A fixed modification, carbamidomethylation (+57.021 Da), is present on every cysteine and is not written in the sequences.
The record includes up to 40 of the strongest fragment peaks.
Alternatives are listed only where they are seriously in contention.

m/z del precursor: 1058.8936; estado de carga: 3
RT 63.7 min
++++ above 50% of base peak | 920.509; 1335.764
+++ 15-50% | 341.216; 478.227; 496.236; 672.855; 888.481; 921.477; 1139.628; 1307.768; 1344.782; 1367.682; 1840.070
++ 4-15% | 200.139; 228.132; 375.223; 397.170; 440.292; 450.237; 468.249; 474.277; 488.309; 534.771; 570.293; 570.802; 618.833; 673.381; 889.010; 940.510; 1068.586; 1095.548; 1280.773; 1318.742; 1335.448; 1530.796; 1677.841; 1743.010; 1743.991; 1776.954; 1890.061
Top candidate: QDGLREQLQAPVPPDSVPSLQNM[Oxidation]GLLLDK, 90%
Modifications: oxidation on M23
Monoisotopic mass: 3173.6391 Da
Precursor error: +6.3 ppm
Backbone bonds with an ion: 7 of 28
Protein: Pre-B-cell leukemia transcription factor-interacting protein 1 (PBXIP1, Q96AQ6)
Location: 246-274
Stretches of unproven order: Q1-R5, E6-Q9, A10-P11, V12-D15, S16-V17, P18-L25, L27-K29
Fragment assignments: y(3) +LDK (375.223), y(4) +L (488.309), y(12)²⁺ (672.855), y(14) +SV (1530.796), b(5) (570.293), b(9)²⁺ (534.771), b(11)²⁺ +AP (618.833), b(4)-NH3 (397.170)

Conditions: The specimen is from Homo sapiens. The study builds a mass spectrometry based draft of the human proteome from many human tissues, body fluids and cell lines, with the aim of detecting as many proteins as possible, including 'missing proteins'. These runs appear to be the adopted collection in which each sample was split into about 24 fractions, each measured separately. The protease used was trypsin. Which fragmentation method? HCD.